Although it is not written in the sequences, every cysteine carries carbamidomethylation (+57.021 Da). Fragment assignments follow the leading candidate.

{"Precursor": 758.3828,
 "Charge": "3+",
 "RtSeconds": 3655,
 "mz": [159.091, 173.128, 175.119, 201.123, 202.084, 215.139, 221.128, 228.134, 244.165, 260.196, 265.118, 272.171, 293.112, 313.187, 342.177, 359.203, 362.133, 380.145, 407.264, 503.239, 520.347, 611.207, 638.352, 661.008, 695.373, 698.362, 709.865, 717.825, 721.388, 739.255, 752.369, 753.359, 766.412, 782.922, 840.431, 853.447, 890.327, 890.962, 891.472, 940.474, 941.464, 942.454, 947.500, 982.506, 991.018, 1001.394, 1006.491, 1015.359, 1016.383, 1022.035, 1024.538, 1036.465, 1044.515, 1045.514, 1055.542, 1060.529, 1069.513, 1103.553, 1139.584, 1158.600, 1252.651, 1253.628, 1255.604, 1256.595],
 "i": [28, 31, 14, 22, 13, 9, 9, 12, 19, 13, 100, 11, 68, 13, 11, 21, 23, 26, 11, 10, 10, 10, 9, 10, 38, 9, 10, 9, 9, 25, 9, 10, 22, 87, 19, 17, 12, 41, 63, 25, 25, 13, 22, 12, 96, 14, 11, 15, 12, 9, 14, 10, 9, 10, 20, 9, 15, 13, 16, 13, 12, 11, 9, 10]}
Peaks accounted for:
y2 +IK	260.196
y3 +F	407.264
y4 +L	520.347
y8	1024.538
y9 +D	1139.584
y10 +L	1252.651
y13++ +PSK	782.922
y14++ +D	840.431
y15++ +T	890.962
y16++ +L	947.500
y17++ +S	991.018
y18++ +E	1055.542
b2 +YE	293.112
b3 +S	380.145
y17-NH3++	982.506
b3-H2O	362.133
a2	265.118
parent-H2O+++	752.369
int. SL-CO	173.128
int. SL	201.123
int. LT	215.139
int. PSK	313.187
Match: YESLTDPSKLDSCKELFIK
Certainty: 0.99
Mods: only the fixed ones; Molecular formula: C101H161N23O34S; Calculated monoisotopic mass: 2272.1297 Da; Matched intensity: 52%; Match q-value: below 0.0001; Protein: Heat shock protein 83 (A0A7M7J988); Position in protein: 57-75; Observed mass: 2272.127 Da; Order not fixed by the main ion series: P7-K9, S12-E15, I18-K19

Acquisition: Organism(s): Nasonia vitripennis. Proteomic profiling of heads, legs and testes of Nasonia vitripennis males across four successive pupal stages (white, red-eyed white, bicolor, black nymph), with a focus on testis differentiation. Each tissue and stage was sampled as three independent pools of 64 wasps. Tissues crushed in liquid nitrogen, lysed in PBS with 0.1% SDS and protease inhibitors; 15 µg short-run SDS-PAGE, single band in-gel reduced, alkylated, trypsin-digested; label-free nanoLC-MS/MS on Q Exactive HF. Protease used: trypsin. The mass spectrometer used for acquisition was Q Exactive HF.